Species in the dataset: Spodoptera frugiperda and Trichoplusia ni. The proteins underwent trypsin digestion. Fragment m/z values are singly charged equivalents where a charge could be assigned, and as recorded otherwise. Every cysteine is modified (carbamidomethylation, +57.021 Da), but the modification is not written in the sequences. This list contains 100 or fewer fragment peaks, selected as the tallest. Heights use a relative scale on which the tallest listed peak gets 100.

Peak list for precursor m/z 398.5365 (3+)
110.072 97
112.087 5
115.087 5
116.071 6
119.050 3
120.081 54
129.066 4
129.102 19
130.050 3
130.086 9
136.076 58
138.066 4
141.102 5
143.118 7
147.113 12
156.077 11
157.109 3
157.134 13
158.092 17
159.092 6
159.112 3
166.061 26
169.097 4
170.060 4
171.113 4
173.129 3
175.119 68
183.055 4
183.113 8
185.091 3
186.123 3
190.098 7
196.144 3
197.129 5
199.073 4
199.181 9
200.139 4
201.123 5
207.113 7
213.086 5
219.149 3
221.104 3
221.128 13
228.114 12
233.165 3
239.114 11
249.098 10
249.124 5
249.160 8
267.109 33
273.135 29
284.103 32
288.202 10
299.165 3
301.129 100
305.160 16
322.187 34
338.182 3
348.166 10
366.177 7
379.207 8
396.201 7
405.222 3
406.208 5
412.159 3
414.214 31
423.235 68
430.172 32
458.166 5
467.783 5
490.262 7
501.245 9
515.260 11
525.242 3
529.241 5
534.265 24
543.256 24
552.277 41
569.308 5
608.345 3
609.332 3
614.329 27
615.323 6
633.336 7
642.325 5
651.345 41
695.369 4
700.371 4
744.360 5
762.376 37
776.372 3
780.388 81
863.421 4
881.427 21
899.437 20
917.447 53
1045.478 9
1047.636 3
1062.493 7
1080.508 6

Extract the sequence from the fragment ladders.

The precursor, m/z 398.5365 with charge state 3+, has neutral mass 1192.588 Da.

Series: y; read from: C-terminus; start: water plus a proton (19.018):
y1 175.119: +156.101 = R
y2 322.187: +147.068 = F
y3 423.235: +101.048 = T
y4 552.277: +129.042 = E
y5 651.345: +99.068 = V
y6 780.388: +129.043 = E
y7 917.447: +137.059 = H
y8 1080.508: +163.061 = Y
From the last y ion up to MH+: 113.09 = L/I

From the N-terminus, the b series, with one proton (1.007) as its origin:
b(n) 414.214: +413.207 = an unread stretch
b(n) 543.256: +129.042 = E
b(n) 642.325: +99.069 = V

The peptide in the match is LYHEVETFR, at 1192.588 Da by calculation. These steps cannot tell L from I.

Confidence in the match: 0.99
Fragment ions: 301.129 -> YH internal | 110.072 -> immonium H | 780.388 -> y6 | 175.119 -> y1 | 423.235 -> y3 | 136.076 -> immonium Y | 120.081 -> immonium F | 917.447 -> y7 | 552.277 -> y4 | 651.345 -> y5 | 762.376 -> y6-H2O | 322.187 -> y2 | 267.109 -> HE internal | 430.172 -> YHE internal | 414.214 -> b3 | 273.135 -> YH-CO internal | 614.329 -> a5 | 534.265 -> y4-H2O | 543.256 -> b4 | 899.437 -> y7-H2O | 158.092 -> y1-NH3 | 305.160 -> y2-NH3 | 221.128 -> TF-CO internal | 239.114 -> HE-CO internal | 515.260 -> a4 | 348.166 -> HEV-H2O internal | 249.098 -> HE-H2O internal | 501.245 -> b8-H2O²⁺ | 249.160 -> a2 | 396.201 -> b3-H2O | 1062.493 -> y8-H2O | 633.336 -> y5-H2O | 366.177 -> HEV internal | 1080.508 -> y8 | 112.087 -> immonium R-NH3 | 406.208 -> y3-NH3 | 249.124 -> TF internal | 642.325 -> b5 | 529.241 -> YHEV internal | 525.242 -> b4-H2O | 412.159 -> YHE-H2O internal | 405.222 -> y3-H2O | 157.109 -> y1-H2O